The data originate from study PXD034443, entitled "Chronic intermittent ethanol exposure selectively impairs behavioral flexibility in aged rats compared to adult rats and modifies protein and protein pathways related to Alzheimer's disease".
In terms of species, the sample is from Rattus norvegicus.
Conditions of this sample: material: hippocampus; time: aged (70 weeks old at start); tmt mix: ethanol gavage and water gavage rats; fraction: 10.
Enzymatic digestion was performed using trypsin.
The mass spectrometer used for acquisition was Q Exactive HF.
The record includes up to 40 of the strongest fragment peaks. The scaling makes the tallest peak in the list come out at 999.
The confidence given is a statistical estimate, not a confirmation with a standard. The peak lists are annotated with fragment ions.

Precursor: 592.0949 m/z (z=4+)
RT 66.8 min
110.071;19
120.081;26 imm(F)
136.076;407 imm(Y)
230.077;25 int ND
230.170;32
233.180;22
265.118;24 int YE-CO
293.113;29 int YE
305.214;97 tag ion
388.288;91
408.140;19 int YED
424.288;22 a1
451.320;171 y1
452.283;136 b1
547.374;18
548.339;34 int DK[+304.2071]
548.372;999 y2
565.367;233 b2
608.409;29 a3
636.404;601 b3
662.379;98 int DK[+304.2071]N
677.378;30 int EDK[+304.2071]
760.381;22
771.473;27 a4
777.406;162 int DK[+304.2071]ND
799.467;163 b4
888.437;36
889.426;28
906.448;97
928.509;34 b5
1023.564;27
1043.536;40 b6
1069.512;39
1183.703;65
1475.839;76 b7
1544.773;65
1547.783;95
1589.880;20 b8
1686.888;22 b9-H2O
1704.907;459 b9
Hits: {"[+304.2071]-FLAYEDK[+304.2071]NDIPK[+304.2071]": "99%"}
Chemical formula: C91[13C]21H176N18[15N]6O30 | Calculated monoisotopic mass: 2364.3511 Da | Error: -0.2 ppm | Matched intensity: 86% | Bond coverage: 11 of 11 | From protein: Lactoylglutathione lyase (Glo1, Q6P7Q4) | Position in protein: 72-83 | Taxon: Rattus norvegicus | Cleavage: one end was not made by the enzyme